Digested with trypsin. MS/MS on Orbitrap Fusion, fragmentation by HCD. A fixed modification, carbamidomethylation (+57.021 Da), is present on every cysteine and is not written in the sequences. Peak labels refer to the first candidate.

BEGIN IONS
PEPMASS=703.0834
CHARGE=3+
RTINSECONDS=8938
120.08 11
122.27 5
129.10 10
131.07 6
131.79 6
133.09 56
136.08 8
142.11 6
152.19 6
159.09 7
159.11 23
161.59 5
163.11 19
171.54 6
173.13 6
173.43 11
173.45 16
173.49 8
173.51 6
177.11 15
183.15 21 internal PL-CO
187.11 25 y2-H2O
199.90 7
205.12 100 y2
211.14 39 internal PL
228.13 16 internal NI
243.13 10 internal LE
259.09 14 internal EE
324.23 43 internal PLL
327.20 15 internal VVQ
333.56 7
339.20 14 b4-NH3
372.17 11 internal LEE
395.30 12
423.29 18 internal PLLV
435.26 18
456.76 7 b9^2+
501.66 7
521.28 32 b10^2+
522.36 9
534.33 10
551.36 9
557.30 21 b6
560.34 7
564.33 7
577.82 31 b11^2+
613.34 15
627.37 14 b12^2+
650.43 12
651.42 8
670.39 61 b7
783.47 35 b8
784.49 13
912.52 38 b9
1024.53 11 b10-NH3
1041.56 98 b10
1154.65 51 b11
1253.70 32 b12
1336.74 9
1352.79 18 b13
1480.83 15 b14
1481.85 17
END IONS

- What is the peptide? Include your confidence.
    KGGISNILEELVVQPLLVSV (prob. 0.99)

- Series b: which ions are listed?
  b6, b7, b8, b9, b10, b11, b12, b13 and b14.

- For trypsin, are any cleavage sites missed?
  The number of missed sites is 1: after K1.